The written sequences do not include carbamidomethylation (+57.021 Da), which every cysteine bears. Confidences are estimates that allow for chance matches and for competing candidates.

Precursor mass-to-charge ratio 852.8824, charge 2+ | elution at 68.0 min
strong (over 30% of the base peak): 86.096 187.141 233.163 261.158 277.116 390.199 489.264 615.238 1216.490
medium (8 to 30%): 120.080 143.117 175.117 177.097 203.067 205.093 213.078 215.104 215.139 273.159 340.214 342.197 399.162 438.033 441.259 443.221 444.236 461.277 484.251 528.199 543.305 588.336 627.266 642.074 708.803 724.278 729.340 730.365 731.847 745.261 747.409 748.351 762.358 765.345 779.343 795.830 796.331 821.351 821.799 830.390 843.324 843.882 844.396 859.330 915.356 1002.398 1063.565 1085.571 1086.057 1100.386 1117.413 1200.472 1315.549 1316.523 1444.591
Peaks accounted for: {"399.162": "y3", "528.199": "y4", "615.238": "y5", "915.356": "y8", "1002.398": "y9", "1117.413": "y10", "1216.490": "y11", "1315.549": "y12", "1444.591": "y13", "796.331": "y14++", "261.158": "b2", "390.199": "b3", "489.264": "b4", "588.336": "b5", "779.343": "b14++", "1100.386": "y10-NH3", "233.163": "a2", "461.277": "a4", "843.882": "p-H2O++", "203.067": "internal DS", "215.104": "internal VD", "277.116": "internal FE", "86.096": "Imm-L/I", "120.080": "Imm-F"}
Proposed peptide: LFEVVDSGGWSEHNE
Confidence in the match: 99%
Mods: none | Chemical formula: C75H105N19O27 | Monoisotopic mass: 1703.7427 Da | Intensity explained: 51% | Bonds covered: 11 of 14 | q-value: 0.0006 | Protein match: DUF2267 domain-containing protein (HFX_1777, I3R5H2) | Position in protein: 127-141 | Precursor neutral mass: 1703.750 Da

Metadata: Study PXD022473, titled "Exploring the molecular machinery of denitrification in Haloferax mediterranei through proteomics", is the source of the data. The biological material was derived from Haloferax mediterranei ATCC 33500. Experimental condition: strain: R-4 (ATCC 33500); material: membrane fraction (detergent micelles); genotype: wild type; treatment: anaerobic with 50 mM nitrate (denitrifying); time: 6 days anaerobic incubation; medium: 20% salt water with 0.5% yeast extract; extract: Triton X-100 solubilised membrane proteins; method: reversed-phase peptide LC, positive ESI QTOF, Auto MS/MS. Digest: trypsin. Note that fragmentation was by CID.